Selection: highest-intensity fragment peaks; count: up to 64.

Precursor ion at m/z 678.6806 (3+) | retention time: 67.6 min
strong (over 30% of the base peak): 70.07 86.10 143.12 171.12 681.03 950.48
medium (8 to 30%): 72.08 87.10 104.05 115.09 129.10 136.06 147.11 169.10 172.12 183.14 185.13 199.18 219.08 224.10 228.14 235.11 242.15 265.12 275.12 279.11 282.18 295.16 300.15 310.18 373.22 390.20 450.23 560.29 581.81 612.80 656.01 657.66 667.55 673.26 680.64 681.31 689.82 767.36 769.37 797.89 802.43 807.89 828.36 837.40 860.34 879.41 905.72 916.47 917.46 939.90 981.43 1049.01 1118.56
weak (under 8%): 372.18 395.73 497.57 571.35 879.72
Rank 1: GIEFELLNPALADFDLEK
Confidence: probable, 90%
Also possible: none found
Calculated monoisotopic mass: 2033.0357 Da
Bond coverage: 6 of 17
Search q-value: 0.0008
Source protein: Ribonucleoside-diphosphate reductase (nrdA, Q88NM8)
Residues: 265-282
Organism: Pseudomonas putida
Observed mass: 2033.020 Da
Residues the ladder does not order: G1-E3, F4-L7, P9-A10, A12-E17
Peak annotations:
70.07  P immonium
86.10  L/I immonium
87.10  L/I immonium 13C
129.10  y1-H2O
143.12  a2
147.11  y1
300.15  b3
390.20  int IEF
802.43  b7
837.40  y7
916.47  b8
950.48  y8
1118.56  y10

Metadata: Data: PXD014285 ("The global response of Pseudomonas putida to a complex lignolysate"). Species: Pseudomonas putida KT2440. Experimental condition: strain: KT2440; material: cell pellet; time: 10 hours. The protein sample was treated with trypsin for digestion. Instrument | 6550 iFunnel Q-TOF LC/MS.